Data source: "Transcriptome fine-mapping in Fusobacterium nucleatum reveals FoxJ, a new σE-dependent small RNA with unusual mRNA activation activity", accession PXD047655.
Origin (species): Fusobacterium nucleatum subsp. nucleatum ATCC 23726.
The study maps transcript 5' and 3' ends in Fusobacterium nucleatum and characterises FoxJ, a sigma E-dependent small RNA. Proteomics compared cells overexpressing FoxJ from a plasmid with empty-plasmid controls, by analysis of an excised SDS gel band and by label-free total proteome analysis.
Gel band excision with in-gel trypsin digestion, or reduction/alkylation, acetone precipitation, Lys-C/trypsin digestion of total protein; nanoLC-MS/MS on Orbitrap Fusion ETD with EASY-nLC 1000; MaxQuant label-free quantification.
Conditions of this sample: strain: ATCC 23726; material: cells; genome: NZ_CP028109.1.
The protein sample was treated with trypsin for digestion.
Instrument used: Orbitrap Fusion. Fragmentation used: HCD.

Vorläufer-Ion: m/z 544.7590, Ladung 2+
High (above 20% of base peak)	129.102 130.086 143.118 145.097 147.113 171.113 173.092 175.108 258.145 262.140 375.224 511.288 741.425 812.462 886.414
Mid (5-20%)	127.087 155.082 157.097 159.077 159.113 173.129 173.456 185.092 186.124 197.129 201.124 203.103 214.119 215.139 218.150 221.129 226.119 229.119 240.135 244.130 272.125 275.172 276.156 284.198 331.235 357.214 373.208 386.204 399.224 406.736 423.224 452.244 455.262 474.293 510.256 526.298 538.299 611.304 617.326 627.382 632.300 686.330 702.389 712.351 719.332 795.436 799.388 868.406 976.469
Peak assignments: y1-H2O 129.10, y1-NH3 130.09, y1 147.11, a2 175.11, b2-H2O 185.09, b2 203.10, y2-H2O 258.15, a3 262.14, b3-H2O 272.13, y2 276.16, y3 423.22, y4 510.26, y5 611.30, y6 712.35, y7 799.39, y8-H2O 868.41, y8 886.41
Matches: {"TTSSTTSFEK": 0.99}
Molecular formula: C45H73N11O20 | Calculated mass: 1087.5033 Da | Precursor error: +0.1 ppm | Intensity explained: 42% | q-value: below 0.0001 | From protein: MORN repeat protein (HMPREF0397_0885, D5RCF0) | Protein's organism: Fusobacterium nucleatum | Measured neutral mass: 1087.503 Da | Order taken from the database: none